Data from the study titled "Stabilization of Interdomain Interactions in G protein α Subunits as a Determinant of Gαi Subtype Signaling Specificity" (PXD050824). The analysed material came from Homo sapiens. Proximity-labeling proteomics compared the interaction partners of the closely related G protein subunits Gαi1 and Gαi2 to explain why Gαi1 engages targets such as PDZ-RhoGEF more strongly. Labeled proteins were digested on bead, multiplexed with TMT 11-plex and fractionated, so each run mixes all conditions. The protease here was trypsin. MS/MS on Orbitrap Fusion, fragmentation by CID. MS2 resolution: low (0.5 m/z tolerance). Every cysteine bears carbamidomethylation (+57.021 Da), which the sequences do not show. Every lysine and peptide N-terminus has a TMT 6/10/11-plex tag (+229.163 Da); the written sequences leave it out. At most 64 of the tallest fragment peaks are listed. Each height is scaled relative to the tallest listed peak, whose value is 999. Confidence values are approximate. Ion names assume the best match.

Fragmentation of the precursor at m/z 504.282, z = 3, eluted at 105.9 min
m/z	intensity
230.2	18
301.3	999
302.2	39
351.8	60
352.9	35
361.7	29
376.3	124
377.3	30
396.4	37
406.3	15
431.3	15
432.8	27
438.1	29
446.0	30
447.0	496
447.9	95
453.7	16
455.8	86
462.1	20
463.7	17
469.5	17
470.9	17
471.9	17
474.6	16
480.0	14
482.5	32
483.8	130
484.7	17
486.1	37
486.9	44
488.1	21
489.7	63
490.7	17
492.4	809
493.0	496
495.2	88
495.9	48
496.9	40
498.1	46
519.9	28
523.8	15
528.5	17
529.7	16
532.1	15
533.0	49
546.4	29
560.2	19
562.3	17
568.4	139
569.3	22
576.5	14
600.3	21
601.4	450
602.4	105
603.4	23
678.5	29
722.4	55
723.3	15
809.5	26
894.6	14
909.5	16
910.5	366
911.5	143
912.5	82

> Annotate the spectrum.
301.3	y4(2+)
351.8	y5(2+)
376.3	y1
447.0	b6-H2O(2+)
455.8	b6(2+)
495.2	b7-H2O(2+)
533.0	b8(2+)
568.4	b9(2+)
601.4	y4
602.4	y4 iso1
722.4	b4
723.3	b4 iso1
809.5	b5
910.5	b6
911.5	b6 iso1

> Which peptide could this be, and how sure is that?
M[Oxidation]PTFSTPGAK (prob. 99%)